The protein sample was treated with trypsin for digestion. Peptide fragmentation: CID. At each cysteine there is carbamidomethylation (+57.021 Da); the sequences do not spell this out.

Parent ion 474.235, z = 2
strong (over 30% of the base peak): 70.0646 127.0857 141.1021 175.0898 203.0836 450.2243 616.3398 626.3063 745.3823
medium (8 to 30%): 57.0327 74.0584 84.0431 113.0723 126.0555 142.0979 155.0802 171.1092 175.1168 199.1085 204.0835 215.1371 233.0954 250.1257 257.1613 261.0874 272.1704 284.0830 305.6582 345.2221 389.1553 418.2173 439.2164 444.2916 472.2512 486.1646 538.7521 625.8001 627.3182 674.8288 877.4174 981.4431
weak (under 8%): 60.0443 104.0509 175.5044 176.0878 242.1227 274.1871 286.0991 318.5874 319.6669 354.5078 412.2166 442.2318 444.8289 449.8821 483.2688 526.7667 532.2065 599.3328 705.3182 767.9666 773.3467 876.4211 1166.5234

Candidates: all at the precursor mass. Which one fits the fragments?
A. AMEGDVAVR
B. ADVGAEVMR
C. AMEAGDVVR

Candidate A, AMEGDVAVR.

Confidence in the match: secure, 99%
Peak annotations:
84.0431  E-H2O immonium
104.0509  M immonium
175.0898  a2
175.1168  y1
203.0836  b2
257.1613  y2-NH3
274.1871  y2
345.2221  y3
444.2916  y4
486.1646  b5-H2O
616.3398  y6
745.3823  y7
773.3467  b8
876.4211  y8